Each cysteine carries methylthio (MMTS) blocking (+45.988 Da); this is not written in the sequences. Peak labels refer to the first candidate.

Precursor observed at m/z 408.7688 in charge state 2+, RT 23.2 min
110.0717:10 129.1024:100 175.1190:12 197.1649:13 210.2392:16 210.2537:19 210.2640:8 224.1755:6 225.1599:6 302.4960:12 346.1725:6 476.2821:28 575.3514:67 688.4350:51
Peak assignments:
| m/z | ion |
|---|---|
| 175.12 | y_1+ |
| 476.28 | y_4+ |
| 575.35 | y_5+ |
| 688.44 | y_6+ |
| 346.17 | y_3-NH3+ |
| 224.18 | b_2-H2O+ |
| 225.16 | b_2-NH3+ |
What it could be:
  KLVLTSR - 99%
Chemical formula: C36H69N11O10 | Matched intensity: 50% | Observed mass: 815.523 Da

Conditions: Species in the dataset: Caenorhabditis elegans and Homo sapiens. Sample conditions: material: whole worms; genotype: HA::PAQR-2 (endogenous tag); extract: anti-HA immunoprecipitate; method: Q Exactive HF, HCD. Peptides were produced with trypsin as the protease. The fragmentation method was HCD.